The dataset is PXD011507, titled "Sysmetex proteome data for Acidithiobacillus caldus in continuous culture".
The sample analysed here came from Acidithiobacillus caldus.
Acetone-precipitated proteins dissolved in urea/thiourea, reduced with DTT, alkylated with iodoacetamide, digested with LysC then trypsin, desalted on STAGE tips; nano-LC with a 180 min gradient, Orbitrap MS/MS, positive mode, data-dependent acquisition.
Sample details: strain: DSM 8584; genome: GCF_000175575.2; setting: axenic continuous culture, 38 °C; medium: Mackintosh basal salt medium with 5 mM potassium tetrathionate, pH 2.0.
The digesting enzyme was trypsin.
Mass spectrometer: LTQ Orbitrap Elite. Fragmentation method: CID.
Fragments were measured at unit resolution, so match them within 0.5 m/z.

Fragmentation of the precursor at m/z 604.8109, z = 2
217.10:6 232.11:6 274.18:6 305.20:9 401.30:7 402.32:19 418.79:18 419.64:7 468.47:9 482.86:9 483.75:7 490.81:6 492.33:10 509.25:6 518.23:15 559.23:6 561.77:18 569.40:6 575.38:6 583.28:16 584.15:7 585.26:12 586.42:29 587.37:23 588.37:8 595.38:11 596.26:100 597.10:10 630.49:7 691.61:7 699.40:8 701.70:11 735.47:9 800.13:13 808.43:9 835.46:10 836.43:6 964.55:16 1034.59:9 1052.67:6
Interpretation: MLEGSAQFIGR
Estimated confidence: secure
Could also be: n/a
PTMs: none
Chemical formula: C52H85N15O16S
Monoisotopic mass: 1207.6019 Da
Precursor error: +4.4 ppm
Explained intensity: 38%
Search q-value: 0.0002
Source protein: Dihydrolipoyl dehydrogenase (BAE27_09100, A0A1E7YM57)
Protein's organism: Acidithiobacillus caldus
Order not fixed by the main ion series: M1-L2, G4-S5, A6-Q7, F8-I9
Peak assignments:
217.10 → a2
232.11 → y2
482.86 → y9^2
492.33 → y4
518.23 → b5
596.26 → p-H2O^2
699.40 → b7-H2O
835.46 → y8
964.55 → y9
1034.59 → b10